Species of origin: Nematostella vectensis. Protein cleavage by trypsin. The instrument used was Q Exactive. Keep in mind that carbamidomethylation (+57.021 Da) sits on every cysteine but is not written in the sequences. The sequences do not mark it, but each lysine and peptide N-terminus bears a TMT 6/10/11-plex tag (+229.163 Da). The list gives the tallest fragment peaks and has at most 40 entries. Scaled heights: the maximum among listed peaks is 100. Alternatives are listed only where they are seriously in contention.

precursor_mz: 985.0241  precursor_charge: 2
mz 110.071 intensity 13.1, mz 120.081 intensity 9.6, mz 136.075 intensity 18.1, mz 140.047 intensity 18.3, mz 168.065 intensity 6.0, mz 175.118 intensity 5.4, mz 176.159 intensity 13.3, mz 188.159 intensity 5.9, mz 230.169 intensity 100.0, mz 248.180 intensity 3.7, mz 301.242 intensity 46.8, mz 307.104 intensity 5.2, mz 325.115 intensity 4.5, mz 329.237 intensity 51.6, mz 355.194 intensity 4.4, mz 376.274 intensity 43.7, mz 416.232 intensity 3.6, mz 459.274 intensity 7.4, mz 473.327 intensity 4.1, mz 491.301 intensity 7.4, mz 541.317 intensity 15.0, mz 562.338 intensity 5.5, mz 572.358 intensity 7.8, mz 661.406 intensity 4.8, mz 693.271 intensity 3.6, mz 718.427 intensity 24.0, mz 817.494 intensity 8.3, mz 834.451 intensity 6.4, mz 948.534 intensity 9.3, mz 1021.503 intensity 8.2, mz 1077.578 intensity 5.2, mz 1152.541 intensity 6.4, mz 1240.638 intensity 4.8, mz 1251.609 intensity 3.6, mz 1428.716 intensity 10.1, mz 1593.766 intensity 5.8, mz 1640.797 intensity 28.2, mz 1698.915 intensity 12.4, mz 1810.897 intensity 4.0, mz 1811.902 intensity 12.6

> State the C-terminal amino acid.
It is lysine (K).

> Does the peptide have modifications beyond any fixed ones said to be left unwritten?
No reportable modification.

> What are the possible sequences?
VPDSTYEMVGGLDK
How sure: 99%

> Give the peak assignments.
- 230.169: cleaved tag
- 329.237: b1
- 301.242: a1
- 376.274: y1
- 1640.797: y13
- 718.427: y5
- 136.075: Imm-Y
- 541.317: b3
- 1428.716: y11
- 948.534: y7
- 817.494: y6
- 1021.503: b7
- 491.301: y2
- 1152.541: b8
- 1593.766: b13
- 1077.578: y8
- 1240.638: y9
- 661.406: y4
- 1251.609: b9
- 693.271: PDSTYE internal

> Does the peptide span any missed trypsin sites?
Zero.

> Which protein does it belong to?
26S proteasome regulatory subunit 8 (NEMVEDRAFT_v1g196829, A7RGH4), residues 135 to 148.